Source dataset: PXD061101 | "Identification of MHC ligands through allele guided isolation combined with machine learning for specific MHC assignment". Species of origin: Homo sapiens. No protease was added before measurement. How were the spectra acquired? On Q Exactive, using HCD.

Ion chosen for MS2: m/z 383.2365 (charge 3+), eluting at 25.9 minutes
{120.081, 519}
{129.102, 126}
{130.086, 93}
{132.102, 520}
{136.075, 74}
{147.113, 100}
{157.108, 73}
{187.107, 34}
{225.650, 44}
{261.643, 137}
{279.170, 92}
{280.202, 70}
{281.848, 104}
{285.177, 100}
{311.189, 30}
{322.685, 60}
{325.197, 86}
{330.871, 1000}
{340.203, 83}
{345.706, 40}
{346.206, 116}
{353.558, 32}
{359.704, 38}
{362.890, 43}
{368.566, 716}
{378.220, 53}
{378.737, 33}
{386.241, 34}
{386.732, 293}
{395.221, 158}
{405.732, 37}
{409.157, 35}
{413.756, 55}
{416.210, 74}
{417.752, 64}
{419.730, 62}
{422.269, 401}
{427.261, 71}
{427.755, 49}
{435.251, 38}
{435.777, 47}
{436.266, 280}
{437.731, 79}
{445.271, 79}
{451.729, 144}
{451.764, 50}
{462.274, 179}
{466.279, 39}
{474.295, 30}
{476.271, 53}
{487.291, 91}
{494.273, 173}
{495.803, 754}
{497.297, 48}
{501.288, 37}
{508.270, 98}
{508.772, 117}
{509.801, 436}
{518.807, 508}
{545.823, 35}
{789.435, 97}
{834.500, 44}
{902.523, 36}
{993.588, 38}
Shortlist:
1. HLRDPVAIVK: probable, 90%
Elemental formula: C52H90N16O13
Calculated monoisotopic mass: 1146.6873 Da
Precursor error: +0.3 ppm
Intensity explained: 9%
Backbone bonds with an ion: 5 of 9
Protein match: Large ribosomal subunit protein uL13m (MRPL13, Q9BYD1)
Residues: 96-105
Species: Homo sapiens
Neutral mass: 1146.688 Da
Order not shown by the fragments: H1-D4, P5-V6
Assigned peaks: 129.102: y1-H2O; 130.086: y1-NH3; 147.113: y1; 261.643: b4++; 359.704: b6++; 395.221: b7++; 451.764: b8++; 789.435: b7; 902.523: b8